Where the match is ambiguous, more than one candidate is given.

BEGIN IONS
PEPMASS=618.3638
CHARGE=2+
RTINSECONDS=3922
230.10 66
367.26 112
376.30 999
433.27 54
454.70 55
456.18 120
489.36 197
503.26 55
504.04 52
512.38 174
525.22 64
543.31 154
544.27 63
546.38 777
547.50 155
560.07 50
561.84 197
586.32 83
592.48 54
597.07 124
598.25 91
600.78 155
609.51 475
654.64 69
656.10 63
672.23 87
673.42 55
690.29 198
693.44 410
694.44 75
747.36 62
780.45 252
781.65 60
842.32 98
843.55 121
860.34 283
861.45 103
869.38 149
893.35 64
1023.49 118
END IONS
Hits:
#1 VLDQSFGLK[TMT6plex] (0.99)
Modified residues: a TMT 6/10/11-plex tag on K9
Molecular formula: C54[13C]4H95N12[15N]O16
Theoretical neutral mass: 1234.7124 Da
Precursor error: +0.5 ppm
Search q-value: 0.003
Order not fixed by the main ion series: V1-L2
Annotated peaks:
376.30,y1+
454.70,y6++
456.18,b4+
489.36,y2+
503.26,y7-H2O++
512.38,y7++
525.22,b5-H2O+
543.31,b5+
544.27,b5+ isotope
546.38,y3+
547.50,y3+ isotope
609.51,prec-H2O++
672.23,b6-H2O+
690.29,b6+
693.44,y4+
694.44,y4+ isotope
747.36,b7+
780.45,y5+
860.34,b8+
861.45,b8+ isotope
1023.49,y7+

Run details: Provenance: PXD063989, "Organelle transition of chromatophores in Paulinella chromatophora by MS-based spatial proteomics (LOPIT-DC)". The sample under study is from Paulinella chromatophora. enzyme=trypsin. Data were collected with CID fragmentation on Orbitrap Fusion Lumos. Low-resolution MS/MS; allow 0.5 m/z on fragment masses.